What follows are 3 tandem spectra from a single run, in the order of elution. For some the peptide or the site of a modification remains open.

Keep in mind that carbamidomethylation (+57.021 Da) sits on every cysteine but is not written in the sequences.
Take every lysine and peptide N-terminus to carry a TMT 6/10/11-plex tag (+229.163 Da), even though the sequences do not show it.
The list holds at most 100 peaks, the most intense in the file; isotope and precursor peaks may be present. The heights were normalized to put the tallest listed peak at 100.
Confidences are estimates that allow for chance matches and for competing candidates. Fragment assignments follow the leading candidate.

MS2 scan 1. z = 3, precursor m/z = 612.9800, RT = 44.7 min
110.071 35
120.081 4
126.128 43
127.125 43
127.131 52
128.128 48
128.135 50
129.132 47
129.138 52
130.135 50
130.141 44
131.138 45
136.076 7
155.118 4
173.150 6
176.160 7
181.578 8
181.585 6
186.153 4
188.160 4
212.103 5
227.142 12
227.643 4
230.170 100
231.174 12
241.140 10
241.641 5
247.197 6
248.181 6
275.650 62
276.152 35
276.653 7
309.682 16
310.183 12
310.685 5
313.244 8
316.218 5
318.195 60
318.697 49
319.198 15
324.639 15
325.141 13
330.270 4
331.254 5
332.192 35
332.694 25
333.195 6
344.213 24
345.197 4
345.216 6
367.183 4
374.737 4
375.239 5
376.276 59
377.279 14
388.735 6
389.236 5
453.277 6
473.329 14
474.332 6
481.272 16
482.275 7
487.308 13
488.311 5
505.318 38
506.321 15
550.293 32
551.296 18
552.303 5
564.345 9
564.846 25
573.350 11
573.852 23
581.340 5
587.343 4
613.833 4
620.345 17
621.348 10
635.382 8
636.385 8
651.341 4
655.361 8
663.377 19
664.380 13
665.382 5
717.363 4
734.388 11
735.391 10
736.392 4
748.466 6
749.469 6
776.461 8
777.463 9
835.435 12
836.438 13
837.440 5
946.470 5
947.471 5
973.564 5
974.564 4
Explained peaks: y1 376.276; y2 505.318; y3 620.345; y4 734.388; y5 835.435; b1 344.213; b2 481.272; b2++ 241.140; b3++ 324.639; y2-H2O 487.308; y4-NH3 717.363; y6-NH3 946.470; b3-H3PO4 550.293; b3-H3PO4++ 275.650; b4-H3PO4 663.377; b4-H3PO4++ 332.192; b5-H3PO4 776.461; b5-H3PO4++ 388.735; a1 316.218; a2 453.277; H immonium 110.071; whole tag 230.170; tag reporter 126.128; tag reporter 127.125; tag reporter 127.131; tag reporter 128.128; tag reporter 128.135; tag reporter 129.132; tag reporter 129.138; tag reporter 130.135; tag reporter 130.141; tag reporter 131.138; whole tag M+1 231.174; b2++ M+1 241.641; b3-H3PO4++ M+1 276.152; b3-H3PO4++ M+2 276.653; b3++ M+1 325.141; b4-H3PO4++ M+1 332.694; b4-H3PO4++ M+2 333.195; b1 M+1 345.216; y1 M+1 377.279; b5-H3PO4++ M+1 389.236; b2 M+1 482.275; y2-H2O M+1 488.311; y2 M+1 506.321; b3-H3PO4 M+1 551.296; b3-H3PO4 M+2 552.303; y3 M+1 621.348; b4-H3PO4 M+1 664.380; b4-H3PO4 M+2 665.382; y4 M+1 735.391; y4 M+2 736.392; y6-NH3 M+1 947.471
Proposed peptide: NHS[Phospho]LLQTNDEK
Assignment confidence: very high
Bonds covered: 8 of 10
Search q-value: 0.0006
Protein match: Conserved oligomeric Golgi complex subunit 3, putative (PF3D7_1335700, Q8IDX3)
Residues: 880-890
Stretches of unproven order: L4-Q6

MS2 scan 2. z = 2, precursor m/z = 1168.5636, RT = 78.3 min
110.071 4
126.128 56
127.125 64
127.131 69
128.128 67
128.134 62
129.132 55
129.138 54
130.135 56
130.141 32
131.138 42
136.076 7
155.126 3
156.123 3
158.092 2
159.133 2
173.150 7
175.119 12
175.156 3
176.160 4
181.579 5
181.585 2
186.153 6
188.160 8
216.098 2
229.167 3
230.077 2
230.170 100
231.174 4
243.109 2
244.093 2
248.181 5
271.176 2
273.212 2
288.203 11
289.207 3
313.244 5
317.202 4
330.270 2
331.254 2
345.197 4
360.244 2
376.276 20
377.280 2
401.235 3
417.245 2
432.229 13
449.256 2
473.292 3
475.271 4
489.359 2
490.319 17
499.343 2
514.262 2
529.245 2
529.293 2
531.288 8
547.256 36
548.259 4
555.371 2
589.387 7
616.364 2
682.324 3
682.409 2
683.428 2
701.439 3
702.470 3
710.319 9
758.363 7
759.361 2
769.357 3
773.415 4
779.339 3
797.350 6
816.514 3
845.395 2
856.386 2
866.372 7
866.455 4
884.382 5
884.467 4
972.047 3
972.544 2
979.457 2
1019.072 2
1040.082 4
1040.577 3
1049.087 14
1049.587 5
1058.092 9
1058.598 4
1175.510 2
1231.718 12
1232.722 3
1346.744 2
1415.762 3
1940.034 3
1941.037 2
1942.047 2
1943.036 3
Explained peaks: y1 376.276; y2 490.319; y3 589.387; y4 702.470; y5 816.514; b1 317.202; b2 432.229; b3 547.256; b4 710.319; b5 797.350; b6 884.382; y2-NH3 473.292; b3-H2O 529.245; b5-H2O 779.339; b6-H2O 866.372; b7-H2O 979.457; a4 682.324; a5 769.357; a6 856.386; Y immonium 136.076; whole tag 230.170; tag reporter 126.128; tag reporter 127.125; tag reporter 127.131; tag reporter 128.128; tag reporter 128.134; tag reporter 129.132; tag reporter 129.138; tag reporter 130.135; tag reporter 130.141; tag reporter 131.138; whole tag M+1 231.174; y1 M+1 377.280; b3 M+1 548.259
Proposed peptide: SDDYSSLS[Phospho]NNQNLVNK
Assignment confidence: high
Not ruled out: SDDYSS[Phospho]LSNNQNLVNK (very low)
Bonds covered: 11 of 15
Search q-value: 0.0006
Protein match: protein-serine/threonine phosphatase (PF3D7_1355700, Q8IDE5)
Residues: 222-237
Stretches of unproven order: L7-Q11

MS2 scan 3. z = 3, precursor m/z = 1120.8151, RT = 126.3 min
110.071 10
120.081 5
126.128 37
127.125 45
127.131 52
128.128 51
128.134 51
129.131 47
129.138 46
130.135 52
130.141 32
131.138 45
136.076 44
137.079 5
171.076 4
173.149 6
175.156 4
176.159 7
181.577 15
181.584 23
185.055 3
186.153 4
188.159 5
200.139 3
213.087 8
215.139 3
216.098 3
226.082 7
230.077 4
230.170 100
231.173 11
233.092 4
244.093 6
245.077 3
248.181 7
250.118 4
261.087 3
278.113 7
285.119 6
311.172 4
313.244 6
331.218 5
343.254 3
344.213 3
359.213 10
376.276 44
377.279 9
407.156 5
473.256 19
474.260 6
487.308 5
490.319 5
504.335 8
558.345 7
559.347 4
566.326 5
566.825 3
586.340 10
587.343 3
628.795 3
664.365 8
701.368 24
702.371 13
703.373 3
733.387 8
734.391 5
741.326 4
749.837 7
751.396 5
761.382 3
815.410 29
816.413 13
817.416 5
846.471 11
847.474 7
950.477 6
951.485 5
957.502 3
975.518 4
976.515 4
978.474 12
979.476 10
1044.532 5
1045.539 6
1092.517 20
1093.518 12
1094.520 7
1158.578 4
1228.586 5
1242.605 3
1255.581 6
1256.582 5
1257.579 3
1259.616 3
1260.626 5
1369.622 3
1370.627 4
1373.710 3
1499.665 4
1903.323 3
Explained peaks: y1 376.276; y2 504.335; y3 664.365; b1 359.213; b2 473.256; b3 586.340; b4 701.368; b5 815.410; b6 978.474; b7 1092.517; b8 1255.581; b9 1369.622; y2-NH3 487.308; y4-H3PO4 733.387; y5-H3PO4 846.471; y6-H3PO4 975.518; y11-H3PO4++ 761.382; a1 331.218; a3 558.345; a6 950.477; internal YNE 407.156; Y immonium 136.076; whole tag 230.170; tag reporter 126.128; tag reporter 127.125; tag reporter 127.131; tag reporter 128.128; tag reporter 128.134; tag reporter 129.131; tag reporter 129.138; tag reporter 130.135; tag reporter 130.141; tag reporter 131.138; Y immonium M+1 137.079; whole tag M+1 231.173; y1 M+1 377.279; b2 M+1 474.260; a3 M+1 559.347; b3 M+1 587.343; b4 M+1 702.371; b4 M+2 703.373; y4-H3PO4 M+1 734.391; b5 M+1 816.413; b5 M+2 817.416; y5-H3PO4 M+1 847.474; a6 M+1 951.485; y6-H3PO4 M+1 976.515; b6 M+1 979.476; b7 M+1 1093.518; b7 M+2 1094.520; b8 M+1 1256.582; b8 M+2 1257.579; b9 M+1 1370.627
Proposed peptide: ENIDNYNYNEY[Phospho]MITNSELS[Phospho]CQK
Assignment confidence: very low
Not ruled out: ENIDNYNYNEYMIT[Phospho]NSELS[Phospho]CQK (very low); ENIDNYNYNEY[Phospho]MITNS[Phospho]ELSCQK (very low); ENIDNYNYNEYMIT[Phospho]NS[Phospho]ELSCQK (very low)
Protein match: Chorein N-terminal domain-containing protein (PF3D7_0522400, C0H4F8)
Residues: 6222-6243

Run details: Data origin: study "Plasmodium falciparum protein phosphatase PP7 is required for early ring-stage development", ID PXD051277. The specimen is from Plasmodium falciparum 3D7. The study examines the role of the calcium-dependent phosphatase PP7 in asexual blood-stage Plasmodium falciparum using a rapamycin-inducible DiCre gene disruption line. Schizonts from vehicle (DMSO) and rapamycin-treated PP7-HA:loxP parasites (five replicates each) were pooled into one TMT10plex set for phosphoproteomics, so each run mixes both conditions. Conditions of this sample: strain: 3D7 DiCre PP7-HA:loxP; material: schizonts (saponin-lysed parasite pellet); medium: RPMI 1640 with Albumax II in human erythrocytes; extract: SMOAC phosphopeptide enrichment, basic reversed-phase fractionation; tmt channels: vehicle (DMSO) vs rapamycin-induced PP7 disruption, 5 each; fraction: fraction 4. The sample was digested using trypsin. Spectra were recorded on Orbitrap Eclipse using HCD fragmentation.